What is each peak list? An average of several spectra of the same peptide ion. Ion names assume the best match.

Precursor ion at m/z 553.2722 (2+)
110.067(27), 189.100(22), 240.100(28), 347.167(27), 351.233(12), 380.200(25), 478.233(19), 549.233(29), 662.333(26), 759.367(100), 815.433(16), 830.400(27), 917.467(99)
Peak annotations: 478.233 (y4) | 549.233 (y5 +A) | 662.333 (y6 +L) | 759.367 (y7 +P) | 380.200 (y7++) | 917.467 (y9 +SA) | 347.167 (b4) | 830.400 (b9)
Peptide: STSAPLADSEK - 99%
Modified residues: none | Theoretical neutral mass: 1104.5299 Da | Matched intensity: 77%

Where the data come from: Taxon: Rattus norvegicus. The experiment used CID for fragmentation.